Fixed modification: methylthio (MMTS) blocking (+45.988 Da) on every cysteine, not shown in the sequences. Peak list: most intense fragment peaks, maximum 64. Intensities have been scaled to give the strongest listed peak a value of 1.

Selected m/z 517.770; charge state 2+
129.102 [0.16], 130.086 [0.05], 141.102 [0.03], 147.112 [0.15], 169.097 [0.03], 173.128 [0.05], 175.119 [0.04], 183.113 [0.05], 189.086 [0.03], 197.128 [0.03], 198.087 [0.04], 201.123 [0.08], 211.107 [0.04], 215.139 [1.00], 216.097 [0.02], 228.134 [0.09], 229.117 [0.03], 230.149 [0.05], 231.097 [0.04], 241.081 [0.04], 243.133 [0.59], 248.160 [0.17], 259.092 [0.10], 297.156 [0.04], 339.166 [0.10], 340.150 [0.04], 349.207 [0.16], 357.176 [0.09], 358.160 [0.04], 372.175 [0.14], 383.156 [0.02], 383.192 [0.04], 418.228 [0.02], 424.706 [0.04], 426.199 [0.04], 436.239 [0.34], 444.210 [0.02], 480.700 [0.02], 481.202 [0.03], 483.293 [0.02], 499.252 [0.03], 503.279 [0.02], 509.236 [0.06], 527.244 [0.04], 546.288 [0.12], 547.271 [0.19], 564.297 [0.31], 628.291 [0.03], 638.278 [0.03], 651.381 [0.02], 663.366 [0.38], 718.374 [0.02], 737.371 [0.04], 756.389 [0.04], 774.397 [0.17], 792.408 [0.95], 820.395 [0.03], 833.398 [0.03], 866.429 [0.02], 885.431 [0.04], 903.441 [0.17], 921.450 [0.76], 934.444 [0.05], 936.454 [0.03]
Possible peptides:
  IEEVQSTTK [very strong]
Calculated monoisotopic mass: 1033.5292 Da | Intensity explained: 87% | Cleavages seen: 8 of 8 | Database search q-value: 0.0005 | Protein match: RuvB-like helicase (AXG93_2646s1170, A0A176W4Q7) | Protein's organism: Marchantia polymorpha
Matched peaks: 147.112 [y1 +K], 248.160 [y2 +T], 349.207 [y3 +T], 436.239 [y4 +S], 564.297 [y5 +Q], 663.366 [y6 +V], 792.408 [y7 +E], 921.450 [y8 +E], 243.133 [b2 +IE], 372.175 [b3 +E], 129.102 [y1-H2O], 130.086 [y1-NH3], 230.149 [y2-H2O], 418.228 [y4-H2O], 546.288 [y5-H2O], 547.271 [y5-NH3], 774.397 [y7-H2O], 903.441 [y8-H2O], 215.139 [a2], 189.086 [internal ST], 198.087 [internal QS-H2O], 201.123 [internal EV-CO], 211.107 [internal EV-H2O], 216.097 [internal QS], 228.134 [internal VQ], 229.117 [internal EV], 231.097 [internal EE-CO], 241.081 [internal EE-H2O], 259.092 [internal EE], 339.166 [internal EVQ-H2O], 340.150 [internal EEV-H2O], 357.176 [internal EVQ], 358.160 [internal EEV], 444.210 [internal EVQS]

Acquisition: The origin of the sample is Marchantia polymorpha. Cleavage enzyme: trypsin. MS/MS on Orbitrap Exploris 480, fragmentation by HCD.